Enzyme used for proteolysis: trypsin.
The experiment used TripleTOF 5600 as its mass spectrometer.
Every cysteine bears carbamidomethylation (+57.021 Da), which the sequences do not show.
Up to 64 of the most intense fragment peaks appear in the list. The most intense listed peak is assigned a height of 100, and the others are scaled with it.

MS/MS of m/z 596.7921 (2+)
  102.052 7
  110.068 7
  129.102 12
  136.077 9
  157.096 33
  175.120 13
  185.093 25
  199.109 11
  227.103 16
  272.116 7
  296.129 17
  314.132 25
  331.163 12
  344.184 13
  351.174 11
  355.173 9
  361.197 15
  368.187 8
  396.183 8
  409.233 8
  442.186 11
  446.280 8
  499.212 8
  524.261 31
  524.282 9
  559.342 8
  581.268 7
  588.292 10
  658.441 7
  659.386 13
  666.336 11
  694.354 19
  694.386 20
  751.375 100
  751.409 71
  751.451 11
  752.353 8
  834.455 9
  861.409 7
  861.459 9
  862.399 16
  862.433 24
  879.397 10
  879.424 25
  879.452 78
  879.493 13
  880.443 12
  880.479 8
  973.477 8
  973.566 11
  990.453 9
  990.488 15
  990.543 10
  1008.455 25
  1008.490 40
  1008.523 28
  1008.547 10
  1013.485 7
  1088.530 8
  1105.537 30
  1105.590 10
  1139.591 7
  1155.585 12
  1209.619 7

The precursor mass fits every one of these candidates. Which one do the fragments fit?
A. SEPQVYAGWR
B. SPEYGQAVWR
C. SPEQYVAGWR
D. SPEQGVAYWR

Answer: D
Count the b and y ions that match: 7 for A, 7 for B, 9 for C and 12 for D.

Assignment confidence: 0.99
Annotated peaks:
136.077 Y immonium
157.096 a2+
175.120 y1+
185.093 b2+
199.109 int. PE-CO
227.103 int. PE
296.129 b3-H2O+
314.132 b3+
361.197 y2+
442.186 b4+
499.212 b5+
524.261 y3+
694.354 y5+
751.375 y6+
862.433 y7-NH3+
879.452 y7+
990.488 y8-H2O+
1008.490 y8+
1088.530 y9-NH3+
1105.537 y9+